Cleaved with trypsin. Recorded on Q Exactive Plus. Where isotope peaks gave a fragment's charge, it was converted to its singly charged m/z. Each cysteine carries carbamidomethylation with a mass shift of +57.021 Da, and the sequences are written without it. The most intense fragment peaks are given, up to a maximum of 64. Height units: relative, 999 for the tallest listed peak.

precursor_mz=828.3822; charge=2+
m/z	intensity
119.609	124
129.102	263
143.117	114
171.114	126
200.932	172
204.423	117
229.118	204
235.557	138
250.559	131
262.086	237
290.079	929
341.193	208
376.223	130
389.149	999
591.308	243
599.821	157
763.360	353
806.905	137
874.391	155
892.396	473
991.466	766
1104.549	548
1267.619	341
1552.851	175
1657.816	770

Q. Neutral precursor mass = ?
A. 1654.750 Da, i.e. (m/z − 1.00728) × 2.

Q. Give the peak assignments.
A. 129.102 -> y1-H2O; 229.118 -> int. EV; 262.086 -> a2; 290.079 -> b2; 376.223 -> y4; 389.149 -> b3; 591.308 -> y7; 763.360 -> y9; 874.391 -> y10-H2O; 892.396 -> y10; 991.466 -> y11; 1104.549 -> y12; 1267.619 -> y13

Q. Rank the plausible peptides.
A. CEVYLVEGDSAGGTAK - 0.99